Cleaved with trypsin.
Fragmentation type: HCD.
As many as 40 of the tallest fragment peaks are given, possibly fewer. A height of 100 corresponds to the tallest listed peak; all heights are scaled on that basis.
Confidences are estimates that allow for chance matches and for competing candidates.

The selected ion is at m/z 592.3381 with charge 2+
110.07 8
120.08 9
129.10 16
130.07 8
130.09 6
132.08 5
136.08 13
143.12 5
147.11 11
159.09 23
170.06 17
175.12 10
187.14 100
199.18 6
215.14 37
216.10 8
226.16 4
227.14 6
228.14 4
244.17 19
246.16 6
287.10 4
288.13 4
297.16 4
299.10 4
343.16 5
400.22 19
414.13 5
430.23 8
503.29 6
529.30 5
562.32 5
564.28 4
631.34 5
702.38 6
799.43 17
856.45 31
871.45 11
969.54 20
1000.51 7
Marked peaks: 129.10 y_1-H2O, 130.09 y_1-NH3, 147.11 y_1, 187.14 a_2, 215.14 b_2, 228.14 NI internal, 297.16 PAQ internal, 400.22 y_7++, 503.29 y_4, 631.34 y_5, 702.38 y_6, 799.43 y_7, 856.45 y_8, 969.54 y_9
Best candidate: TILGPAQNIEK, probability 99%
Modified residues: none; Elemental formula: C52H90N14O17; Calculated mass: 1182.6608 Da; Error: +0.7 ppm; Share of listed intensity explained: 58%; Bonds covered: 7 of 10; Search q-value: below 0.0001; Measured neutral mass: 1182.662 Da